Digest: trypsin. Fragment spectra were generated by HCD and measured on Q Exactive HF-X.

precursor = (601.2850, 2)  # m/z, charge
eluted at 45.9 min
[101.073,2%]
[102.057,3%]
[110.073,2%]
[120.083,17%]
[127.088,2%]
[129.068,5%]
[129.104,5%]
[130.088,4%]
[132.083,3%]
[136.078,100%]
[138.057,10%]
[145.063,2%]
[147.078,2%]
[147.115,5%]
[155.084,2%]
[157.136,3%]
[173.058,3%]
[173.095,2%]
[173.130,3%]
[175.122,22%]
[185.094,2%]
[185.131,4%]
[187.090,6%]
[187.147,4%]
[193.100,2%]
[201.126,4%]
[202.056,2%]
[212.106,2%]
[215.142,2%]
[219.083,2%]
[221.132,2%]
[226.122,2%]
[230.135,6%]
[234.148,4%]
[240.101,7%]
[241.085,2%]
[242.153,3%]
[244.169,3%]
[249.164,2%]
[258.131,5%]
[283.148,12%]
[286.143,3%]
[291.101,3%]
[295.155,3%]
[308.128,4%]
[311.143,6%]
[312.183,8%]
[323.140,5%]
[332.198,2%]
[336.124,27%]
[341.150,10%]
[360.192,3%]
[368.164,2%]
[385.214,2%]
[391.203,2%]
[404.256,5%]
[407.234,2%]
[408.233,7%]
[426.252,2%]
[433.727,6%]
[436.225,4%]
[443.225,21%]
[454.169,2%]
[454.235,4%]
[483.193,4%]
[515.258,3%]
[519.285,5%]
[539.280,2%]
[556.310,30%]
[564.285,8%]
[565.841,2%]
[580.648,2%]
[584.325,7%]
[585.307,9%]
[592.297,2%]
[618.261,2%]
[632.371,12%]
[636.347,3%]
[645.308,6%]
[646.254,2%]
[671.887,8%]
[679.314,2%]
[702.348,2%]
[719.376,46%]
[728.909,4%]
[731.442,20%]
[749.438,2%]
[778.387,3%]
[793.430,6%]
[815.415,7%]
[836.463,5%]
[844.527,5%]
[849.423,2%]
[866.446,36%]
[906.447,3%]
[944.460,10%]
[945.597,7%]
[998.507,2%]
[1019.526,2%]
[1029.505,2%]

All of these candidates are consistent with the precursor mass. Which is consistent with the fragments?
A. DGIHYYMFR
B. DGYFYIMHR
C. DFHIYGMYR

It's B: DGYFYIMHR. For the b and y ions, the match counts are 6 for A, 14 for B and 1 for C.

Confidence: very high, 99%
Peak identities: 136.08: imm Y, 719.38: y5, 866.45: y6, 556.31: y4, 336.12: b3, 175.12: y1, 443.23: y3, 120.08: imm F, 283.15: int YF-CO, 312.18: y2, 311.14: int YF, 433.73: y6++, 483.19: b4, 308.13: a3, 173.06: b2, 295.16: y2-NH3, 360.19: y5++, 515.26: y7++, 110.07: imm H, 145.06: a2, 1029.51: y7, 849.42: y6-NH3, 702.35: y5-NH3, 368.16: int GYF, 646.25: b5, 618.26: a5, 539.28: y4-NH3